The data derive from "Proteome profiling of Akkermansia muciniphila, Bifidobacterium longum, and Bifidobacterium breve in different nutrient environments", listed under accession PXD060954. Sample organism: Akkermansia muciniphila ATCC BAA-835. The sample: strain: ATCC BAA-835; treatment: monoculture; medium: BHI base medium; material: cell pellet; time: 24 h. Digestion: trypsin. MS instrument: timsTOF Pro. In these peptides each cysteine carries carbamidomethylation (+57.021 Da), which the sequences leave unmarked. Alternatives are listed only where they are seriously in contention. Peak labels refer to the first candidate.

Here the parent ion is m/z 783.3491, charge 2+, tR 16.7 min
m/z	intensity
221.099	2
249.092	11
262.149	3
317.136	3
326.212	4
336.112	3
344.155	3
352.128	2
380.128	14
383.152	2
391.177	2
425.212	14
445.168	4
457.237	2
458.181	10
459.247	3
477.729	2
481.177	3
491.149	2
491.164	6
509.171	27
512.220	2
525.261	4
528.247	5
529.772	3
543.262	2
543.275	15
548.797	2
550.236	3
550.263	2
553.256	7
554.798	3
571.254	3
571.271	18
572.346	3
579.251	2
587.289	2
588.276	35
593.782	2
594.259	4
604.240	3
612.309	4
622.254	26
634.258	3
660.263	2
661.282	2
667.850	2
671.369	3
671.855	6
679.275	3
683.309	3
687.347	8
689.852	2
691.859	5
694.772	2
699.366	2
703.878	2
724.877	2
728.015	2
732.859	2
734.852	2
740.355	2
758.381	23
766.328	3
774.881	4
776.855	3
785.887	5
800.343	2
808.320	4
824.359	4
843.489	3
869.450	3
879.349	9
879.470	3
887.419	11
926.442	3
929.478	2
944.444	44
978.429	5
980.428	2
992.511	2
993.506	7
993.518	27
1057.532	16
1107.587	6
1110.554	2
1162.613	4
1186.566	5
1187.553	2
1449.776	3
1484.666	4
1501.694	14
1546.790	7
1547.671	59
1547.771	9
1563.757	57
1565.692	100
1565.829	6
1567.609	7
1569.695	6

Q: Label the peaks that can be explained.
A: b2 = 249.09; y2 = 262.15; a3 = 352.13; b3 = 380.13; y3 = 425.21; a4 = 481.18; b4-H2O = 491.16; b4 = 509.17; y4-NH3 = 571.25; y4 = 588.28; y10^2 = 593.78; a5 = 594.26; b5-H2O = 604.24; b5 = 622.25; b6 = 679.28; y5 = 687.35; y6 = 758.38; b7 = 808.32; b8 = 879.35; y7 = 887.42; y8-H2O = 926.44; y8 = 944.44; b9 = 978.43; y9 = 1057.53; y10 = 1186.57; parent = 1565.69

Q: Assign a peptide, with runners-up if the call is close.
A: {"M[Oxidation]TMELGEAVYYSR": "90%", "MTM[Oxidation]ELGEAVYYSR": "10%"}

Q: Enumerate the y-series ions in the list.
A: y2, y3, y4, y5, y6, y7, y8, y9 and y10.